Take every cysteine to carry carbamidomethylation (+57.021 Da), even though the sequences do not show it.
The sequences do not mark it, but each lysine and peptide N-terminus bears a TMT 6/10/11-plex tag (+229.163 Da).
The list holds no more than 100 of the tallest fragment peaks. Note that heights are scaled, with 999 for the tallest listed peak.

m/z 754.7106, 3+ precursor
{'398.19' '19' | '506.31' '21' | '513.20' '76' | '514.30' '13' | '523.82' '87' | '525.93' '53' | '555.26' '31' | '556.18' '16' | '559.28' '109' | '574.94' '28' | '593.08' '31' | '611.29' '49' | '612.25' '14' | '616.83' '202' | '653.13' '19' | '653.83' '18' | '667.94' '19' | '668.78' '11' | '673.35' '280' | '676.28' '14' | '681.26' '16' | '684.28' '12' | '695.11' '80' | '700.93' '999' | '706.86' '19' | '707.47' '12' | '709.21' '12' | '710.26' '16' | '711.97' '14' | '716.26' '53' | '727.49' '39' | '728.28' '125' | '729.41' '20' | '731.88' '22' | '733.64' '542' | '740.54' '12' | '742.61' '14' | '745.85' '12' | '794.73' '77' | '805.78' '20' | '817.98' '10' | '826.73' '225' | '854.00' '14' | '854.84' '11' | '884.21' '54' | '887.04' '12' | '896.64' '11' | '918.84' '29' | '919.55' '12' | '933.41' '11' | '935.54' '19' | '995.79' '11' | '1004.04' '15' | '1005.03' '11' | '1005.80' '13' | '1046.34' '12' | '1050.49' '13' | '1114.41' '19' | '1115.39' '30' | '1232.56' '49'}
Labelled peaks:
* 826.73 = y14++
* 513.20 = b3-H3PO4
* 884.21 = y15++
* 716.26 = b10++
* 525.93 = b7-H3PO4++
* 611.29 = b3
* 555.26 = y5
* 918.84 = y16-H3PO4++
* 612.25 = b3 13C
* 514.30 = b3-H3PO4 13C
Best candidate: VS[+79.9663]DSFFRPSVM[+15.9949]EPILGR
Reliability: secure
Modified residues: phosphorylation on S2 and oxidation on M11; Calculated monoisotopic mass: 2261.1118 Da; Bonds covered: 4 of 16; Protein: Perilipin-1 (PLIN1, O60240); Neutral mass: 2261.110 Da

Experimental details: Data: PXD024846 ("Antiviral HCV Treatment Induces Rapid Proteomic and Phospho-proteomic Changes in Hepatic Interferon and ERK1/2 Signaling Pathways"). Sample from Homo sapiens. Sample details: material: liver biopsy; clinical group: chronic hepatitis C virus infection; treatment: before and after direct-acting antiviral therapy mixed in TMT plex. Acquired on Orbitrap Fusion. Low-resolution MS/MS; allow 0.5 m/z on fragment masses.